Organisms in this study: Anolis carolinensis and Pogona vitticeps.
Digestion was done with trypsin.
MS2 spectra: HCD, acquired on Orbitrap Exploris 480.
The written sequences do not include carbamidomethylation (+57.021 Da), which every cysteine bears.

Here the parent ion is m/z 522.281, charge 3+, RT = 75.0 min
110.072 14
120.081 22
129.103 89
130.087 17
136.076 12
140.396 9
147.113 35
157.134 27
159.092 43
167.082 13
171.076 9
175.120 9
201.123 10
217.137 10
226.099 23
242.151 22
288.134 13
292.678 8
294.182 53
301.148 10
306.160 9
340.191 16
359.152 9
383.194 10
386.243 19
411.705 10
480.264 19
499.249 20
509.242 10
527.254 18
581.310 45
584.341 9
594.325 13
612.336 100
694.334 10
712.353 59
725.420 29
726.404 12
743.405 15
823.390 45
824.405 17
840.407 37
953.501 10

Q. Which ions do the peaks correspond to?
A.
ion	m/z
y1	147.113
y2	294.182
y3	480.264
y4	581.310
y5	712.353
y6	840.407
y7	953.501
b4	386.243
b5^2	242.151
b6	612.336
b7	725.420
y1-H2O	129.103
y1-NH3	130.087
y5-H2O	694.334
y6-NH3	823.390
y6-H2O^2	411.705
b6-H2O	594.325
a6	584.341
internal-TW	288.134
Imm-F	120.081
Imm-W	159.092

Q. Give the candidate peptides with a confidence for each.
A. IKGSPEIQMTWFK
Match probability: 99%